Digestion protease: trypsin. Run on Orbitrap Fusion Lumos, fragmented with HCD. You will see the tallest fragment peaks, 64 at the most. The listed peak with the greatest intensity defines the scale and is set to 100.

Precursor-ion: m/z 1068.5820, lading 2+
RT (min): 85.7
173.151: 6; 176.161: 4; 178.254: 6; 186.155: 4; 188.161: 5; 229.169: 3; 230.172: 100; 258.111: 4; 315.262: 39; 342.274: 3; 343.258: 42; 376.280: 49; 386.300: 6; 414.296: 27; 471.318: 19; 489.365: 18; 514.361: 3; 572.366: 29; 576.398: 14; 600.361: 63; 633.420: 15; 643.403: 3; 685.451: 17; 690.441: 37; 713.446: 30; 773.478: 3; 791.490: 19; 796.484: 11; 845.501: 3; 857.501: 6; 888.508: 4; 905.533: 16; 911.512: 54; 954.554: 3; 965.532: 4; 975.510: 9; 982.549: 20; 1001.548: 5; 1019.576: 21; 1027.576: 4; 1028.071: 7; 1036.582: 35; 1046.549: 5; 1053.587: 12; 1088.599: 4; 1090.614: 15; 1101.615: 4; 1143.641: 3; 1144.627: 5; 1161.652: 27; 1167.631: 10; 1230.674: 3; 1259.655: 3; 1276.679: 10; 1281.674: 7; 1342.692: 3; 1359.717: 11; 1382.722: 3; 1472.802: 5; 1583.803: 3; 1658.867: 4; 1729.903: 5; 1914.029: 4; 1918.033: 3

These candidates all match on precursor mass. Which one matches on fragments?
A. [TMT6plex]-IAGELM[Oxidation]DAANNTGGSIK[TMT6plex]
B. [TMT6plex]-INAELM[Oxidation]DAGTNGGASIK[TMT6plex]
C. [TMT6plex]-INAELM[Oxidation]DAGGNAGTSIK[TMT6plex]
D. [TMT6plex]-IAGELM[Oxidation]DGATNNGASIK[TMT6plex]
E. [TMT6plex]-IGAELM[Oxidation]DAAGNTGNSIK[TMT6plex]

Candidate A, [TMT6plex]-IAGELM[Oxidation]DAANNTGGSIK[TMT6plex]. Count of matched b and y ions: 18 for A, 4 for B, 4 for C, 11 for D and 14 for E.

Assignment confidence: 99%
Matched peaks: 230.172 is tag ion | 600.361 is b_4 | 911.512 is b_7-CH4SO | 376.280 is y_1 | 343.258 is b_1 | 315.262 is a_1 | 690.441 is y_5 | 1036.582 is precursor-CH4SO^2+ | 713.446 is b_5 | 572.366 is a_4 | 1161.652 is y_10 | 414.296 is b_2 | 1019.576 is y_8 | 982.549 is b_8-CH4SO | 791.490 is y_6 | 471.318 is b_3 | 489.365 is y_2 | 685.451 is a_5 | 905.533 is y_7 | 1090.614 is y_9 | 633.420 is y_4 | 576.398 is y_3 | 1053.587 is b_9-CH4SO | 796.484 is b_6-CH4SO | 1359.717 is y_12-CH4SO | 1276.679 is y_11 | 1167.631 is b_10-CH4SO | 975.510 is b_7 | 1281.674 is b_11-CH4SO | 386.300 is a_2 | 1472.802 is y_13-CH4SO | 1729.903 is y_16-CH4SO | 1144.627 is y_10-NH3 | 1046.549 is b_8 | 1658.867 is y_15-CH4SO | 888.508 is y_7-NH3 | 258.111 is AGE internal | 773.478 is y_6-H2O | 1259.655 is y_11-NH3 | 1143.641 is y_10-H2O | 1382.722 is b_12-CH4SO | 1583.803 is b_15-CH4SO